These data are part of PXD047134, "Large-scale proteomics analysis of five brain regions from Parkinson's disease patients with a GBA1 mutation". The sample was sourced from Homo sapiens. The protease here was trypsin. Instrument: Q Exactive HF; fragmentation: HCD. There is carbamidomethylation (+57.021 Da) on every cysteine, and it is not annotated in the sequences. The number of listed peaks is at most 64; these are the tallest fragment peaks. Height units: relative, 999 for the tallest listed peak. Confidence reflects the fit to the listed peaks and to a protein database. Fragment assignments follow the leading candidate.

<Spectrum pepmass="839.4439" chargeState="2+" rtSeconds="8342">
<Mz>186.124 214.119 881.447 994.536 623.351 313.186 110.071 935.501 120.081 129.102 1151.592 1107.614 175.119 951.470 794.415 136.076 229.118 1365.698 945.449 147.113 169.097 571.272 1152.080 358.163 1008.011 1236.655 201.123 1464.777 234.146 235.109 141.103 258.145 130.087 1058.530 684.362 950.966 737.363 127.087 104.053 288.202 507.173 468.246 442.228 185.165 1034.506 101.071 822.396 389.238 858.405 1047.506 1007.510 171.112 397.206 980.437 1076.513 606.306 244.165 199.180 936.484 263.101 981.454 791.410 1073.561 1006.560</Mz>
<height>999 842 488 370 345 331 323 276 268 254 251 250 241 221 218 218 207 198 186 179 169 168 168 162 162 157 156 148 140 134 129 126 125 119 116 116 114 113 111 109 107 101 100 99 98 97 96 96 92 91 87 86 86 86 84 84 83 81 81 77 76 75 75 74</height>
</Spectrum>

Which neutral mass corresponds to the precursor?
First m/z − 1.00728, then × 2: 1676.873 Da.

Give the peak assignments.
147.113  y(1) +K
389.238  y(3) +IE
623.351  y(5) +PH
794.415  y(7) +GN
881.447  y(8) +S
994.536  y(9) +L
1107.614  y(10) +L
1236.655  y(11) +E
1365.698  y(12) +E
1464.777  y(13) +V
214.119  b(2) +NV
313.186  b(3) +V
442.228  b(4) +E
571.272  b(5) +E
684.362  b(6) +L
129.102  y(1)-H2O
130.087  y(1)-NH3
258.145  y(2)-H2O
186.124  a(2)
201.123  internal LS
229.118  internal VE
358.163  internal VEE
110.071  imm H

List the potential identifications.
NVVEELLSGNPHIEK (prob. 99%)